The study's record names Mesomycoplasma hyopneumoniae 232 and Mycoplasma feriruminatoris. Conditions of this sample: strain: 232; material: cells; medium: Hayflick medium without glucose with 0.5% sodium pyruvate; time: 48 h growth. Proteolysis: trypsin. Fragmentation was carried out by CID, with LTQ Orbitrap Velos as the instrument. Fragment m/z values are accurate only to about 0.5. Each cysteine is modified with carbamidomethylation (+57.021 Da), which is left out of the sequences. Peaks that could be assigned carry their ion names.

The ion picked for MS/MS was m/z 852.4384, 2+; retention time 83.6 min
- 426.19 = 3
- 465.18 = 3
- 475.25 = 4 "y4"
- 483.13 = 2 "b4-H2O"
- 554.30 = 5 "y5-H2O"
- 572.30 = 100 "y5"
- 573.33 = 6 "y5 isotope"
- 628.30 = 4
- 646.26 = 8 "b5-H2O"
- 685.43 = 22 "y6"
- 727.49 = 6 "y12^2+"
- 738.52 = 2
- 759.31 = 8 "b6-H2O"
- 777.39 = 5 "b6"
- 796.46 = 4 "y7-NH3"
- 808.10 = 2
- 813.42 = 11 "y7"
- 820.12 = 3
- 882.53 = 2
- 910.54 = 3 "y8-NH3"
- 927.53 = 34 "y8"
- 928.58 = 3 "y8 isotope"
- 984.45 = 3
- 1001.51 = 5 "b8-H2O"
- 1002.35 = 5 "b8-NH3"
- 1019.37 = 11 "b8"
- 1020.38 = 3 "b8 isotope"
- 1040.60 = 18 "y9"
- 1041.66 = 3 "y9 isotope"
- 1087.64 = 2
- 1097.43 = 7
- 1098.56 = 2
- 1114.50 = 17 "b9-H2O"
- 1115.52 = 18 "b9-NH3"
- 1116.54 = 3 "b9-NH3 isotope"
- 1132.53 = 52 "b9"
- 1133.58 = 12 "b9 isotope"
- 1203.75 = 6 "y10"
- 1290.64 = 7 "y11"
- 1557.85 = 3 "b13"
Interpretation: SYYSYLNQIPSQLK (prob. 99%)
Backbone bonds with an ion: 10 of 13
Order not fixed by the main ion series: S1-Y2, S11-L13